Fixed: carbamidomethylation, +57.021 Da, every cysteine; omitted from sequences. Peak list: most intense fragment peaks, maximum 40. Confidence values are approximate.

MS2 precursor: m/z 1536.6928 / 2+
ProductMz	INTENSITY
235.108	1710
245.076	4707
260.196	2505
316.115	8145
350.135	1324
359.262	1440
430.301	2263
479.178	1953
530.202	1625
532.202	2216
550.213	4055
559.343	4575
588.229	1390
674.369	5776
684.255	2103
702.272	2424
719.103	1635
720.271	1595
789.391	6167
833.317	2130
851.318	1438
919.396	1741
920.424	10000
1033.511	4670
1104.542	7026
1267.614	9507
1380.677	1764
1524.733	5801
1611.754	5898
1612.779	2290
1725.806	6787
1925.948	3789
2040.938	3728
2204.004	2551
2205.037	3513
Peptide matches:
* SFDEASTMYDSLNSGSIYALMDDEAVLK	confident, 99%
Modified residues: none
Theoretical neutral mass: 3071.3627 Da
Precursor error: +2.7 ppm
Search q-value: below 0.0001
Protein: ABC transporter substrate-binding protein/permease (IGS65_004085, A0AAX1K5A2)
Location: 407-434
Protein's organism: Streptococcus mutans
Observed mass: 3071.371 Da
Ions assigned:
235.108 → b2
245.076 → DE internal
260.196 → y2
316.115 → DEA internal
350.135 → b3
359.262 → y3
430.301 → y4
479.178 → b4
532.202 → b5-18
550.213 → b5
559.343 → y5
674.369 → y6
720.271 → b7-18
789.391 → y7
851.318 → b8-18
920.424 → y8
1033.511 → y9
1104.542 → y10
1267.614 → y11
1380.677 → y12
1524.733 → y14
1611.754 → y15
1725.806 → y16
1925.948 → y18
2040.938 → y19
2204.004 → y20

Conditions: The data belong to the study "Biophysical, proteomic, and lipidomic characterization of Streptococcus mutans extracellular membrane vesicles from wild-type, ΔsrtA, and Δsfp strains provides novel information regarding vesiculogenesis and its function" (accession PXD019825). Species: Streptococcus mutans serotype C. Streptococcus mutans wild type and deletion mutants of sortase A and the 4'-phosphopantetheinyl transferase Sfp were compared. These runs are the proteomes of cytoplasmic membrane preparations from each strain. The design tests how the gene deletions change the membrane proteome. The sample: material: cytoplasmic membrane; medium: Terleckyj defined medium; genotype: sfp deletion. Enzyme used for proteolysis: trypsin. Instrument for these spectra: Q Exactive HF.